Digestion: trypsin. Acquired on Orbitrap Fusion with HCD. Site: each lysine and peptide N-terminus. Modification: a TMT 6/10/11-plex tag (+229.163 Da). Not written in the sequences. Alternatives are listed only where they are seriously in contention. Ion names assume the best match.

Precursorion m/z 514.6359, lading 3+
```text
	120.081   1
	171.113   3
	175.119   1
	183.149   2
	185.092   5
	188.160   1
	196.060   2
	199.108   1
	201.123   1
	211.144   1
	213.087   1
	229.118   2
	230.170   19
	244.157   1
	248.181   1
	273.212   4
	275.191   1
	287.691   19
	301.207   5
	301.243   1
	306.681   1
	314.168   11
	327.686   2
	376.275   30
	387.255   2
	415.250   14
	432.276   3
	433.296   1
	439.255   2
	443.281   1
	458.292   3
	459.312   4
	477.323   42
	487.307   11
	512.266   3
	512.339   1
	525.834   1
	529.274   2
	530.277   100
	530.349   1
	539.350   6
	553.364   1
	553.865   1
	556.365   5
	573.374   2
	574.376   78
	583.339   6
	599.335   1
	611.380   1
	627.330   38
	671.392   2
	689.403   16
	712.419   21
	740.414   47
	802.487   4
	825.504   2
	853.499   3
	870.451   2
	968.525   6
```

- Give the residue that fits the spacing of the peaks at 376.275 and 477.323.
  Peak-to-peak difference 101.048; matches threonine (T), residue mass 101.048.

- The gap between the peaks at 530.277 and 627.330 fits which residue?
  The gap is 97.053, which matches proline (P), residue mass 97.053.

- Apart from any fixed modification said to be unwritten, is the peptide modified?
  The answer is no.

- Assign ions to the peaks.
  376.275 y1 +K
477.323 y2 +T
574.376 y3 +P
287.691 y3^2
689.403 y4 +D
802.487 y5 +L
458.292 y6^2 +L
301.207 b1 +A
415.250 b2 +N
530.277 b3 +D
627.330 b4 +P
740.414 b5 +L
853.499 b6 +L
968.525 b7 +D
459.312 y2-H2O
556.365 y3-H2O
671.392 y4-H2O
512.266 b3-H2O
273.212 a1
387.255 a2
599.335 a4
712.419 a5
825.504 a6
171.113 internal-PT-CO
183.149 internal-PL-CO
185.092 internal-DP-CO
199.108 internal-PT
201.123 internal-LD-CO
211.144 internal-PL
213.087 internal-DP
229.118 internal-LD
439.255 internal-DPLL
230.170 tag ion

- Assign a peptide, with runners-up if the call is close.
  ANDPLLDPTK
How sure: 99%
Also possible: none

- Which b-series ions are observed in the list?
  b1, b2, b3, b4, b5, b6 and b7.

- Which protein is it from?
  Eukaryotic translation initiation factor 3 subunit G-1 (eIF3g1, Q9W4X7), residues 108 to 117.

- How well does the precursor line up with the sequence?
  Expected m/z 514.6362; deviation -0.5 ppm.